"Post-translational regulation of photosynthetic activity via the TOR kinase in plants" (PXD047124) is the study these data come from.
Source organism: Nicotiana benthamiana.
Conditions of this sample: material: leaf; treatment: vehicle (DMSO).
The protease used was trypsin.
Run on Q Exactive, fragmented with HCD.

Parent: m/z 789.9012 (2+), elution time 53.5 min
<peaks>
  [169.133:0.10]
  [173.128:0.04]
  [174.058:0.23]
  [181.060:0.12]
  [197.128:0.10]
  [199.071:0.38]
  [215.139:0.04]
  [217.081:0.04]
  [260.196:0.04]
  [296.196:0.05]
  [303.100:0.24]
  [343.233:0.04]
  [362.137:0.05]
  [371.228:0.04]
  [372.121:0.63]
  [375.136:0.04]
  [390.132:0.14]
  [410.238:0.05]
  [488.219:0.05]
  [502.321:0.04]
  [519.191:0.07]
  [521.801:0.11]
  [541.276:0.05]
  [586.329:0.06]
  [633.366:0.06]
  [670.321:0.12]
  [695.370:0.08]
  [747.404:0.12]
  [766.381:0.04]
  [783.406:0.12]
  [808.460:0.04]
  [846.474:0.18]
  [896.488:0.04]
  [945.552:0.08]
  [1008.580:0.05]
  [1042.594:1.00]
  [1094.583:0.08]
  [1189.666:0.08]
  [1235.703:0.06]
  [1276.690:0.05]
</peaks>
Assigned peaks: 260.196 [y2], 502.321 [y4], 633.366 [y5], 747.404 [y6], 846.474 [y7], 945.552 [y8], 1042.594 [y9], 521.801 [y9 2+], 1189.666 [y10], 1276.690 [y11], 174.058 [b1], 303.100 [b2], 390.132 [b3], 586.329 [y10-H2O 2+], 372.121 [b3-H2O], 519.191 [b4-H2O], 362.137 [a3], 169.133 [PV-CO internal], 197.128 [PV internal], 199.071 [ES-H2O internal], 217.081 [ES internal], 296.196 [PVV internal], 410.238 [PVVN internal], 488.219 [NMEL internal], 541.276 [PVVNM internal], 670.321 [PVVNME internal]
Best candidate: [Acetyl]-MESFPVVNMELLK
How sure: 99%
Runners-up: none close
Mods: acetylation on the N-terminus | Mass error: +2.9 ppm | Explained intensity: 83% | Bonds covered: 10 of 12 | Source protein: aminocyclopropanecarboxylate oxidase (NbACO2b, A0A8J9SKY7) | Residues: 1-13 | Precursor neutral mass: 1577.788 Da